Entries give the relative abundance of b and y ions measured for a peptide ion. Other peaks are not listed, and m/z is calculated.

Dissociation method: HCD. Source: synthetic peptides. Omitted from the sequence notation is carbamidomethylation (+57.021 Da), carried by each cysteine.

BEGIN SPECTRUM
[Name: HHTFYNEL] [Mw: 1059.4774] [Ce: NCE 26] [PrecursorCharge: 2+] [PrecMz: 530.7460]
132.102/33% y1
261.145/10% y2
262.124/3% b4++
275.125/40% b2
343.656/12% b5++
375.187/8% y3
376.173/15% b3
400.677/90% b6++
465.199/94% b7++
523.241/48% b4
538.251/3% y4
686.305/67% b5
800.347/100% b6
929.390/59% b7
END SPECTRUM

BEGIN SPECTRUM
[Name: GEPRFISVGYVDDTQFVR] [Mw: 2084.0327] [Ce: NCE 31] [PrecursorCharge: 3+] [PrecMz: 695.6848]
175.119/21% y1
274.187/9% y2
294.150/2% b5++
350.692/6% b6++
394.208/16% b7++
421.256/14% y3
440.225/7% b4
443.743/3% b8++
472.253/15% b9++
490.246/3% y8++
549.314/11% y4
553.785/1% b10++
571.777/2% y9++
587.294/48% b5
650.362/30% y5
700.378/35% b6
765.389/29% y6
768.870/1% b14++
787.410/43% b7
880.416/100% y7
886.478/20% b8
906.434/1% b16++
943.500/61% b9
979.484/44% y8
1106.563/23% b10
1142.548/17% y9
1199.569/43% y10
1205.631/2% b11
1298.638/2% y11
1385.670/4% y12
END SPECTRUM

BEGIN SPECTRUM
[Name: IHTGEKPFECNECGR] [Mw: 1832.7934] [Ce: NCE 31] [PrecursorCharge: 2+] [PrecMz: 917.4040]
175.119/2% y1
232.140/3% y2
251.150/61% b2
352.198/22% b3
392.171/9% y3
409.219/3% b4
521.214/1% y4
538.262/21% b5
584.729/2% y9++
635.257/4% y5
648.777/6% y10++
666.357/19% b6
741.809/3% y12++
763.410/1% b7
792.333/36% y13++
795.287/12% y6
860.862/31% y14++
910.478/2% b8
924.330/6% y7
1039.521/2% b9
1071.398/5% y8
1168.451/100% y9
1296.546/19% y10
1313.594/1% b11
1425.589/4% y11
1482.610/20% y12
1583.658/24% y13
END SPECTRUM

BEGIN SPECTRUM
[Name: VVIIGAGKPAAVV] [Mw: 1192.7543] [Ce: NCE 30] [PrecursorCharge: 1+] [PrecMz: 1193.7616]
199.144/38% b2
312.228/100% b3
425.312/19% b4
456.282/27% y5
482.334/19% b5
553.371/20% b6
584.377/18% y6
610.392/17% b7
641.398/21% y7
712.435/11% y8
738.487/23% b8
769.457/28% y9
835.540/15% b9
882.541/13% y10
906.577/10% b10
977.614/13% b11
995.625/10% y11
1076.683/23% b12
END SPECTRUM

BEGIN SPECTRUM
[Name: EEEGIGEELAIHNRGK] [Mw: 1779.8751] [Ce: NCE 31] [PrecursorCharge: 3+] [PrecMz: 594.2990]
147.113/12% y1
204.134/3% y2
259.092/9% b2
398.233/4% y7++
454.775/3% y8++
474.278/8% y4
519.296/9% y9++
583.817/8% y10++
611.337/25% y5
612.328/100% y11++
668.870/8% y12++
697.381/26% y13++
724.421/17% y6
761.902/16% y14++
795.458/15% y7
908.542/3% y8
END SPECTRUM

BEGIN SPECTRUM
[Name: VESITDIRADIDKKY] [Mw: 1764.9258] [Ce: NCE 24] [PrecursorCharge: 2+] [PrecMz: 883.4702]
310.176/27% y2
438.271/27% y3
769.415/18% y13++
792.933/100% b14++
1100.558/9% b10
1121.631/9% y9
1328.669/27% b12
1456.764/9% b13
END SPECTRUM

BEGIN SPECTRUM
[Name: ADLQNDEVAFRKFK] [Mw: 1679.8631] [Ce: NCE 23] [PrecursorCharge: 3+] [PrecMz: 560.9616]
147.113/2% y1
187.071/24% b2
300.155/12% b3
398.745/2% y6++
428.214/4% b4
448.279/2% y7++
512.801/6% y8++
542.257/2% b5
570.314/13% y9++
627.336/100% y10++
691.365/87% y11++
747.907/69% y12++
767.886/1% b13++
805.420/24% y13++
END SPECTRUM

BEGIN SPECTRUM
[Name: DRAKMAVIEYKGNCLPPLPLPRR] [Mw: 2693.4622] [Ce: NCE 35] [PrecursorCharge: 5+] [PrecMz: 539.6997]
175.119/19% y1
214.640/2% y3++
271.182/2% y4++
272.135/2% b2
301.658/4% b5++
315.871/12% y8+++
319.708/14% y5++
337.176/8% b6++
343.172/2% b3
376.250/3% y6++
386.710/11% b7++
424.777/25% y7++
428.273/7% y3
443.252/3% b8++
471.267/12% b4
473.303/100% y8++
492.926/2% b13+++
506.629/8% y13+++
507.774/2% b9++
529.845/6% y9++
546.269/5% b14+++
560.984/10% y14+++
583.964/1% b15+++
589.305/2% b10++
602.308/5% b5
603.998/7% y15+++
609.861/4% y10++
638.410/10% y5
641.693/14% y16+++
653.353/1% b11++
666.882/3% y11++
673.345/8% b6
674.715/3% y17+++
681.864/2% b12++
695.393/21% y12++
698.394/2% y18+++
738.885/1% b13++
759.440/5% y13++
772.413/6% b7
818.900/3% b14++
840.972/6% y14++
848.547/2% y7
875.442/1% b15++
905.493/4% y15++
962.035/1% y16++
END SPECTRUM

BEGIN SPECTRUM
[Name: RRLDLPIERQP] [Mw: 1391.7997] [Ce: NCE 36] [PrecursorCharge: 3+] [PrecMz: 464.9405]
116.071/6% y1
157.108/3% b2++
271.164/100% b4++
313.210/1% b2
327.706/6% b5++
370.208/4% y6++
376.232/4% b6++
400.230/4% y3
432.774/4% b7++
497.296/5% b8++
529.273/9% y4
541.320/3% b4
575.346/2% b9++
642.357/11% y5
739.410/22% y6
852.494/17% y7
END SPECTRUM

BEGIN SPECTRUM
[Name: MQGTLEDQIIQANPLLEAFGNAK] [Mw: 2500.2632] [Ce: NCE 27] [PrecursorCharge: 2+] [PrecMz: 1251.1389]
147.113/2% y1
218.150/7% y2
260.106/12% b2
317.128/5% b3
332.193/7% y3
389.214/39% y4
418.175/11% b4
531.260/9% b5
536.283/34% y5
607.320/47% y6
660.302/16% b6
736.362/48% y7
775.329/24% b7
849.446/26% y8
903.388/26% b8
962.531/5% y9
1016.472/54% b9
1042.555/6% y19++
1059.583/100% y10
1121.589/6% y21++
1129.556/34% b10
1173.626/75% y11
1185.619/2% y22++
1244.663/74% y12
1257.614/15% b11
1328.651/21% b12
1372.722/85% y13
1442.694/18% b13
1485.806/87% y14
1598.890/21% y15
1652.831/5% b15
1726.949/9% y16
1765.915/4% b16
1841.976/16% y17
1894.958/2% b17
1965.995/2% b18
1971.018/8% y18
END SPECTRUM

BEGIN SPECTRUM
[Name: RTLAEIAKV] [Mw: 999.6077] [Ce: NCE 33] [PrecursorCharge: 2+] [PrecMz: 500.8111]
118.086/2% y1
246.181/27% y2
286.164/1% b5++
317.218/7% y3
371.240/2% b3
430.302/2% y4
442.277/6% b4
571.320/74% b5
684.404/54% b6
755.441/100% b7
883.536/5% b8
END SPECTRUM

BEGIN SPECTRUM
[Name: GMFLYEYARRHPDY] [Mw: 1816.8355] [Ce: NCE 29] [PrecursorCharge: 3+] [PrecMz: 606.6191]
182.081/3% y1
189.069/11% b2
336.138/12% b3
394.161/3% y3
449.222/1% b4
531.220/1% y4
539.265/5% y8++
603.786/13% y9++
685.318/77% y10++
741.860/62% y11++
815.394/100% y12++
END SPECTRUM

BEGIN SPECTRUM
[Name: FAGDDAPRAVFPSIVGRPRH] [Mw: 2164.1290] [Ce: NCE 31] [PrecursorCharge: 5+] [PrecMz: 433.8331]
137.082/4% y3+++
156.077/60% y1
219.113/47% b2
276.134/6% b3
311.680/7% y5++
312.178/8% y2
340.202/28% y9+++
361.214/45% y6++
391.161/6% b4
409.231/12% y3
415.693/6% b8++
417.756/51% y7++
451.212/28% b9++
461.272/87% y8++
506.188/7% b5
509.799/100% y9++
530.311/13% y14+++
553.990/10% y15+++
583.333/6% y10++
592.332/14% y16+++
622.353/5% y5
630.675/8% y17+++
649.682/11% y18+++
901.416/19% b9
1000.485/17% b10
1147.553/3% b11
END SPECTRUM